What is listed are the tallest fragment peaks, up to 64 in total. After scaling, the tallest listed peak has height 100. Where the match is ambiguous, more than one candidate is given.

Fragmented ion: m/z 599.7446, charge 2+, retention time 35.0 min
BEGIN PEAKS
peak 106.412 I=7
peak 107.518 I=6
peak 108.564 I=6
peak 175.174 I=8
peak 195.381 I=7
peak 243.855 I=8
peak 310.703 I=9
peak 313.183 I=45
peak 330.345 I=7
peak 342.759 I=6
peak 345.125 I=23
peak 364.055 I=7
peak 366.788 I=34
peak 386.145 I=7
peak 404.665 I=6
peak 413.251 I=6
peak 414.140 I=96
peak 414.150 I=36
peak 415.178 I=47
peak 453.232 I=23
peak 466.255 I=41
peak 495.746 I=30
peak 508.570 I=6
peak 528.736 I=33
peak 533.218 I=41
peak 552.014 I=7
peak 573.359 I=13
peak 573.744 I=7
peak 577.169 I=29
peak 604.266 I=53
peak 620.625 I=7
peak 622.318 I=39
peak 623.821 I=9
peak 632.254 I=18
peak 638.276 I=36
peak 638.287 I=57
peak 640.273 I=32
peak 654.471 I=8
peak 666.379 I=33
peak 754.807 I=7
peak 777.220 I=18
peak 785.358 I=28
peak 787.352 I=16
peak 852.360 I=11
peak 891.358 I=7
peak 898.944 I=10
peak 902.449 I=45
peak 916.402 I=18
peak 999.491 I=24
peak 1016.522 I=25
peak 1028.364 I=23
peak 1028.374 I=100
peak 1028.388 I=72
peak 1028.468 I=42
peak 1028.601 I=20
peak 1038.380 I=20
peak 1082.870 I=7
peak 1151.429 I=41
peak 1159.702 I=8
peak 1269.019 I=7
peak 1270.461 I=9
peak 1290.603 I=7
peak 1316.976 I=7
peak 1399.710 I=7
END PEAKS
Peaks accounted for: 386.15 [a3], 414.14 [b3], 632.25 [b5], 638.29 [y6], 785.36 [y7], 1028.37 [y8]
Possible peptides:
1. GIY(+79.97)FADMSSK - 0.90
Modified residues: phosphorylation on Y3; Error: -2.6 ppm; Bonds covered: 4 of 9; Organism: Homo sapiens

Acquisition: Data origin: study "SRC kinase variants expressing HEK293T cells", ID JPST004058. Taxon: Homo sapiens. Lysate digested with EasyPep Mini kit; phosphopeptides enriched with High-Select TiO2 kit; LC-MS/MS. Recorded for this sample: strain: HEK293T; material: cell lysate; extract: TiO2 phosphopeptide enrichment. Protease used: trypsin.